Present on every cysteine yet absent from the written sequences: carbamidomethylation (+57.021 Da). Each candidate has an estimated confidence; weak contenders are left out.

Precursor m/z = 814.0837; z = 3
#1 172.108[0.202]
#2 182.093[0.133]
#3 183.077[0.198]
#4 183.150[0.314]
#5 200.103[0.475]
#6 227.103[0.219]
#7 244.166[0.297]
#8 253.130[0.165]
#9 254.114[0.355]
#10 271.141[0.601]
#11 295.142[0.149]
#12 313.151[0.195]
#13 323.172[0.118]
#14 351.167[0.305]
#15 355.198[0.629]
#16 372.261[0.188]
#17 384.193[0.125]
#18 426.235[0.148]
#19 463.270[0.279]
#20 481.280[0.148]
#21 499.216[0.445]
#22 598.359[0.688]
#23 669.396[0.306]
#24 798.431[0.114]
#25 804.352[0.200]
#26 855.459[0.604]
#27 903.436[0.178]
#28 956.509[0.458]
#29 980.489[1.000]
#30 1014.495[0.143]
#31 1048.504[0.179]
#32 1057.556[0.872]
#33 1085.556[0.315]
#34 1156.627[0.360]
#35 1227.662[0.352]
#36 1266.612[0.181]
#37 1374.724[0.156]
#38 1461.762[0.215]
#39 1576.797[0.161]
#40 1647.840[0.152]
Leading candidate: QAAPLPSQADSFAVTTGEAPEKPK
How sure: 0.99
Molecular formula: C107H170N28O37
Precursor error: +0.5 ppm
Share of listed intensity explained: 91%
Source protein: FHA domain-containing protein (FUG_LOCUS244999, A0A2H3G2I0)
Species: Gibberella zeae
Neutral mass: 2439.229 Da
Fragment annotation:
172.11	a2
182.09	b2-H2O
183.08	b2-NH3
200.10	b2
227.10	internal PE
244.17	y2
253.13	b3-H2O
254.11	b3-NH3
271.14	b3
295.14	internal PSQ-H2O
313.15	internal PSQ
351.17	b4-NH3
355.20	internal PEK
372.26	y3
426.24	internal LPSQ
463.27	b5-H2O
481.28	b5
499.22	internal PSQAD
598.36	y5
669.40	y6
798.43	y7
855.46	y8
956.51	y9
980.49	y19²⁺
1048.50	b11-H2O
1057.56	y10
1085.56	y21²⁺
1156.63	y11
1227.66	y12
1266.61	b13-H2O
1374.72	y13
1461.76	y14
1576.80	y15
1647.84	y16

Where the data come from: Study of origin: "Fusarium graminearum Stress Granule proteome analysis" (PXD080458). The sample was taken from Fusarium graminearum. Sample conditions: extract: stress granule-enriched fraction. The sample was digested using trypsin. Spectra were acquired on Q Exactive.